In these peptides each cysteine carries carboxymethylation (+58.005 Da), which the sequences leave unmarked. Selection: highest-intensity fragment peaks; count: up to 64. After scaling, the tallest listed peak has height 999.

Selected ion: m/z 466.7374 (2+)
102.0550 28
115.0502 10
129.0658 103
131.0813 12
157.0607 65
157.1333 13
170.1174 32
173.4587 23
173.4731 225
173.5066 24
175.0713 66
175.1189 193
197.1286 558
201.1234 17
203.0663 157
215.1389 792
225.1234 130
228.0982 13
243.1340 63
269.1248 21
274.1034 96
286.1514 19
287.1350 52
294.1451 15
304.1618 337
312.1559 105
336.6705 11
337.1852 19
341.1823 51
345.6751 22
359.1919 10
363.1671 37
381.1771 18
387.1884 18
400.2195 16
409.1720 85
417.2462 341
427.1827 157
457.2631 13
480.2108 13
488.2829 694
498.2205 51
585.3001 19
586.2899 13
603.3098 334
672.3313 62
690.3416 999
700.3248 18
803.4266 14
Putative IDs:
1) EISDAIER: 99%
Molecular formula: C38H65N11O16; Calculated monoisotopic mass: 931.4611 Da; Precursor mass error: -0.9 ppm; Backbone bonds with an ion: 7 of 7
Peak identities: a_1 = 102.0550, int SD-CO = 175.0713, y_1 = 175.1189, int IS = 201.1234, int SD = 203.0663, a_2 = 215.1389, b_2-H2O = 225.1234, b_2 = 243.1340, int SDA = 274.1034, y_2-H2O = 286.1514, y_2-NH3 = 287.1350, y_2 = 304.1618, b_3-H2O = 312.1559, y_6-H2O^2 = 336.6705, y_6^2 = 345.6751, int ISDA = 387.1884, y_3-NH3 = 400.2195, y_3 = 417.2462, b_4-H2O = 427.1827, y_4 = 488.2829, b_5-H2O = 498.2205, y_5-H2O = 585.3001, y_5 = 603.3098, y_6-H2O = 672.3313, y_6 = 690.3416, y_7 = 803.4266

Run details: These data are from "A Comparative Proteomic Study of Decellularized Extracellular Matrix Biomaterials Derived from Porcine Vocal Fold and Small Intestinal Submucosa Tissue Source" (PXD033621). The specimen is from Sus scrofa. Sample conditions: material: small intestinal submucosa; treatment: decellularized (commercial). Proteins were cut into peptides with trypsin. Spectra from Orbitrap Fusion.